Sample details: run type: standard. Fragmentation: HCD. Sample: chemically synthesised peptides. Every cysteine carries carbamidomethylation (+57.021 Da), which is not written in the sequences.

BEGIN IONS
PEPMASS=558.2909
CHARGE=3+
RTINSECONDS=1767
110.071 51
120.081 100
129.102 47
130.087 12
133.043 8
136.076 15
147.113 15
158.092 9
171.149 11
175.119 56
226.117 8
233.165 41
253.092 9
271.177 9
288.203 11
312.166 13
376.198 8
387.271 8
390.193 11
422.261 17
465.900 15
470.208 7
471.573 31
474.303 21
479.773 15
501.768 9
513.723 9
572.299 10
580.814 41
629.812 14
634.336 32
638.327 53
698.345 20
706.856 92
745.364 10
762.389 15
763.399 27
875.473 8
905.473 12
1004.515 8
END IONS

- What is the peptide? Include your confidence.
  FLHDRELQCSVLR (high, 99%)

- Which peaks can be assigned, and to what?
  y1+ = 175.119, y2+ = 288.203, y3+ = 387.271, y4+ = 474.303, y5+ = 634.336, y6+ = 762.389, y7+ = 875.473, y8+ = 1004.515, y9++ = 580.814, y10++ = 638.327, y11++ = 706.856, y11+++ = 471.573, y12++ = 763.399, y1-NH3+ = 158.092, y2-NH3+ = 271.177, y6-NH3+ = 745.364, y9-NH3++ = 572.299, y10-NH3++ = 629.812, y11-NH3++ = 698.345, a2+ = 233.165, internal HD = 253.092, imm(H) = 110.071, imm(F) = 120.081, imm(C(cam)) = 133.043